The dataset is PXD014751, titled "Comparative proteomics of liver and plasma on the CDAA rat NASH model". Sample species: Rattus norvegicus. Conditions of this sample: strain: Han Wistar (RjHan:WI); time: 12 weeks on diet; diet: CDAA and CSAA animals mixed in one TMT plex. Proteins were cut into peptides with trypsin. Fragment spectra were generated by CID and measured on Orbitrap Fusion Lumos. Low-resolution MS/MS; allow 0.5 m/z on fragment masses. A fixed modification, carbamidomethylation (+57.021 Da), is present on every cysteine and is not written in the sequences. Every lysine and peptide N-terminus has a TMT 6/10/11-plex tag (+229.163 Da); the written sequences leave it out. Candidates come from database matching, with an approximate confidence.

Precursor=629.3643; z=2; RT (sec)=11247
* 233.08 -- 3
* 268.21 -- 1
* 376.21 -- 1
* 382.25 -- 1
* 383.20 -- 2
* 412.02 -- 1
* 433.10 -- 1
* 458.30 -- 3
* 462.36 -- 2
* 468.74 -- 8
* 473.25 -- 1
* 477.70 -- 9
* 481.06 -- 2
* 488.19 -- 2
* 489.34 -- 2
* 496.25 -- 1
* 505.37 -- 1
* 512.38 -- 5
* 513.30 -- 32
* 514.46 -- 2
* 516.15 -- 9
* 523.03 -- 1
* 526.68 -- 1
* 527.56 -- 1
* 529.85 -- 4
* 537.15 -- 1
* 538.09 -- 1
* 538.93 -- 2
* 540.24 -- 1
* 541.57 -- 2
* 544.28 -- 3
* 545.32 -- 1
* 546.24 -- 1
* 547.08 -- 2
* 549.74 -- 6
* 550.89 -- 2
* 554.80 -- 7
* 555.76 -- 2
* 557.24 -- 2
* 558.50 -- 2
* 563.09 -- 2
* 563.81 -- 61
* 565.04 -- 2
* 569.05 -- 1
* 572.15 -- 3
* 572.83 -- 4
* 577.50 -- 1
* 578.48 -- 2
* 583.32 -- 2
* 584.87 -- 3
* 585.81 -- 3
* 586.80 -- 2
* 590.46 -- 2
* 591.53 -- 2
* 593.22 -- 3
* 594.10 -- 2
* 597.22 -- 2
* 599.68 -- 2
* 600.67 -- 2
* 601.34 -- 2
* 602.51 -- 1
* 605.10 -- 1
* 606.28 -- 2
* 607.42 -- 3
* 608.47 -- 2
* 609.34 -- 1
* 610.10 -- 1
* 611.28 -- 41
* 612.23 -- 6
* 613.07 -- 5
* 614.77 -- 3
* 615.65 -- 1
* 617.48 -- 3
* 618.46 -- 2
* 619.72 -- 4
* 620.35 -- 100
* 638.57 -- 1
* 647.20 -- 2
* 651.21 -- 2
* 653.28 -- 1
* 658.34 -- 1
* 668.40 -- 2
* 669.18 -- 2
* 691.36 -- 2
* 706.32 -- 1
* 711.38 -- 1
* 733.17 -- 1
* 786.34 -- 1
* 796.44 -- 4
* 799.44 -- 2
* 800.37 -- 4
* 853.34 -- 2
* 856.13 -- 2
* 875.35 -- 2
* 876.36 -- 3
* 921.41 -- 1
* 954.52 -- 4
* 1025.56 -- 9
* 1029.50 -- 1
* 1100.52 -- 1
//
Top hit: DIPLQSAATL
Match confidence: 65%
Alternatives: none found
Precursor neutral mass: 1256.714 Da
Fragment assignments:
ion	m/z
y2	233.08
b2	458.30
precursor-H2O 2+	620.35
b4	668.40
b5	796.44
y8	800.37
b7	954.52
b8	1025.56